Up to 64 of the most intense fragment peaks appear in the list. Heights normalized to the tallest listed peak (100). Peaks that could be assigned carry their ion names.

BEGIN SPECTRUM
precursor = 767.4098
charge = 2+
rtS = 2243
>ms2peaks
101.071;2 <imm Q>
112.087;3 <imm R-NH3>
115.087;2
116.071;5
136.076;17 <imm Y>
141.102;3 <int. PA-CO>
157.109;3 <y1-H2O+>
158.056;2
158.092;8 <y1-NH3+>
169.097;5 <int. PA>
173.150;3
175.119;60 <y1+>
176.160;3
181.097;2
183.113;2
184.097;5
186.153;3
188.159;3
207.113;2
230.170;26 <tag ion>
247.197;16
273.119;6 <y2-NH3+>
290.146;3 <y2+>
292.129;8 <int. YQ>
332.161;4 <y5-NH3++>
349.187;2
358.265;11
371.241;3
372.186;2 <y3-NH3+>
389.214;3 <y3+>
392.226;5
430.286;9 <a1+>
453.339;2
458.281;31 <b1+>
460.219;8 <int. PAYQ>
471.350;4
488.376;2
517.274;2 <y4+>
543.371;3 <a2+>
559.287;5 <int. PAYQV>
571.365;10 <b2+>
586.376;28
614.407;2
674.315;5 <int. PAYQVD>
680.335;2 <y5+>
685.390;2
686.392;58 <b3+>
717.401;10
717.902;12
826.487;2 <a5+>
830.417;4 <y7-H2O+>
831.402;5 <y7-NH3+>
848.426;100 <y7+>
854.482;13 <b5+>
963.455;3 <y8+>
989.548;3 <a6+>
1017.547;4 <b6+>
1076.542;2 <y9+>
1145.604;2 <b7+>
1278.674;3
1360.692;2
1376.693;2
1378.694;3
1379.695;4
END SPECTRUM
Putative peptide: [TMT6plex]-K[Succinyl]LDPAYQVDR
ID confidence: high, 90%
Competing matches: n/a
Mods: a TMT 6/10/11-plex tag on the N-terminus and succinylation on K1
Theoretical neutral mass: 1532.8038 Da
Mass error: +0.8 ppm
Share of listed intensity explained: 74%
Cleavages seen: 8 of 9
Source protein: Myosin-binding protein C, fast-type (Mybpc2, Q5XKE0)
Taxon: Mus musculus
Neutral mass: 1532.805 Da
Residues the ladder does not order: P4-A5

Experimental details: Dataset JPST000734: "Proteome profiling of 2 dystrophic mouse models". The specimen is from Mus musculus. Conditions of this sample: strain: C57BL/6 background; material: tibialis anterior muscle; health: mixed: healthy and Duchenne muscular dystrophy models; time: 80 weeks of age; multiplexed genotypes: wild type, mdx, mdx52 (3 mice each); fraction: IEF fraction 15. Protein cleavage by trypsin. Fragment spectra were generated by HCD and measured on Q Exactive.